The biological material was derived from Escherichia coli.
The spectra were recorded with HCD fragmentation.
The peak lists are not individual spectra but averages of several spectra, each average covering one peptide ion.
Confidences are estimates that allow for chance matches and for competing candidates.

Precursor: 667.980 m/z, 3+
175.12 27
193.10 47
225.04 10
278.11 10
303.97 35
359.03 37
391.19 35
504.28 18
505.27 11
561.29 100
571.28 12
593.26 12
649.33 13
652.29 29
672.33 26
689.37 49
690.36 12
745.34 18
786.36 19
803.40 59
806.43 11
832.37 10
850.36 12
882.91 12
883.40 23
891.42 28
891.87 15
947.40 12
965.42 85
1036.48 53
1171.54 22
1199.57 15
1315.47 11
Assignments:
| m/z | ion |
|---|---|
| 175.12 | y1 |
| 391.19 | y3 |
| 504.28 | y4 |
| 561.29 | y5 |
| 689.37 | y6 |
| 803.40 | y7 |
| 891.42 | y16++ |
| 593.26 | b5 |
| 965.42 | b9 |
| 1036.48 | b10 |
| 1199.57 | b11 |
| 672.33 | y6-NH3 |
| 786.36 | y7-NH3 |
| 882.91 | y16-NH3++ |
| 745.34 | b7-H2O |
| 832.37 | b8-H2O |
| 947.40 | b9-H2O |
| 193.10 | a2 |
| 1171.54 | a11 |
| 278.11 | internal YN |
| 883.40 | y16-NH3++ 13C |
Sequences that fit:
- GYTDRIGSDAYNQGLSER (confident, 99%)
Modifications: none | Chemical formula: C83H128N26O32 | Calculated mass: 2000.9188 Da | Explained intensity: 77% | Species: Escherichia coli | Residues whose order the peaks leave open: G1-Y2, T3-R5, I6-D9, S16-E17